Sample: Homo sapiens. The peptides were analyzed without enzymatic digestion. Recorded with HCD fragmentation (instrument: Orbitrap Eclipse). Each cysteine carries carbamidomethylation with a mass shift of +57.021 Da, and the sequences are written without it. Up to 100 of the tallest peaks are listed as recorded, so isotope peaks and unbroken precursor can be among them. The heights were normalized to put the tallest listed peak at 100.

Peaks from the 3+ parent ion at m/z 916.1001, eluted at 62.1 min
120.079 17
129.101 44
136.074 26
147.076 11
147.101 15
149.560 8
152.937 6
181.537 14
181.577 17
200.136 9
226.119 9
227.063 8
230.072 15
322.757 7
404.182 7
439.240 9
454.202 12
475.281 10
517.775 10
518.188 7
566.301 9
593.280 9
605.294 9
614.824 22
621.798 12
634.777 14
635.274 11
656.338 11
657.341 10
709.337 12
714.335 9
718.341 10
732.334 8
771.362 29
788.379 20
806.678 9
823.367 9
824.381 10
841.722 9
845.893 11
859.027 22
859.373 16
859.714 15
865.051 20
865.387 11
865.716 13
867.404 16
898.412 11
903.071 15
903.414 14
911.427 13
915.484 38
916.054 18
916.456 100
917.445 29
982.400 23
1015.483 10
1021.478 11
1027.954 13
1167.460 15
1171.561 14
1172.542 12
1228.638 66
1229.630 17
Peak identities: 147.076 y1, 475.281 y4, 1171.561 y10, 867.404 y15^2, 656.338 b6, 771.362 b7, 621.798 b11^2, 788.379 b14^2, 845.893 b15^2, 129.101 a2, 120.079 imm. F, 136.074 imm. Y
First choice: GVLRDDDKNNDGYIDYAEFAKSLQ
Estimated confidence: 0.90
Calculated mass: 2745.2882 Da
Bond coverage: 8 of 23
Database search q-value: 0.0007
Neutral mass: 2745.278 Da